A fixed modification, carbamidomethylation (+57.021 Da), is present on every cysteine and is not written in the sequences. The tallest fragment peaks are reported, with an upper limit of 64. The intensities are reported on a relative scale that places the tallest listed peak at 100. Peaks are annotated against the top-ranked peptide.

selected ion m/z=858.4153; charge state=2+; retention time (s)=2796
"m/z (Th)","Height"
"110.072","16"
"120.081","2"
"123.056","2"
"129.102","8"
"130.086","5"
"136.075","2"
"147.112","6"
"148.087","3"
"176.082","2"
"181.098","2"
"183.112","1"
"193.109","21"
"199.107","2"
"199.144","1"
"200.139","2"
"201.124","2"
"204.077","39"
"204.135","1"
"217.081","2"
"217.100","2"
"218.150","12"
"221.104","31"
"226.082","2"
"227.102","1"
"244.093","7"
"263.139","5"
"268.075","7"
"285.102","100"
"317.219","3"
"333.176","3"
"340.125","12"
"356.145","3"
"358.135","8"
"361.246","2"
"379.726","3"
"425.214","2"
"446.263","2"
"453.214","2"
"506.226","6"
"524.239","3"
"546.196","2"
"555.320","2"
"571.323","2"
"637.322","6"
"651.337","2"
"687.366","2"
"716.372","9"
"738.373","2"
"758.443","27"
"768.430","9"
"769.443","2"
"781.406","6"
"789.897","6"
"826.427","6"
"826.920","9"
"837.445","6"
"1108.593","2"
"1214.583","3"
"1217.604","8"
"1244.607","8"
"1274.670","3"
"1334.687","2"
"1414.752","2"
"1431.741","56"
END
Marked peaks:
147.112  y1
218.150  y2
333.176  y3
446.263  y4
781.406  y7
1108.593  y10
1334.687  y12
1431.741  y13
716.372  y13(2+)
789.897  y14(2+)
285.102  b2
129.102  y1-H2O
130.086  y1-NH3
200.139  y2-H2O
201.124  y2-NH3
221.104  b2-CH4SO
199.107  PE-CO internal
217.081  DT internal
227.102  PE internal
651.337  PPEVLD internal
110.072  immonium H
120.081  immonium F
Proposed sequence: HM(ox)PPEVLDTFSIDAK
Assignment confidence: confident
Theoretical neutral mass: 1714.8236 Da; From protein: Protocadherin-12 (PCDH12, Q9NPG4); Residues: 286-300; Organism: Homo sapiens; Neutral mass: 1714.816 Da; Residues the ladder does not order: P4-E5, V6-D8, T9-S11

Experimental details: The origin of the sample is Homo sapiens. Proteolysis: trypsin. Fragmentation was carried out by HCD.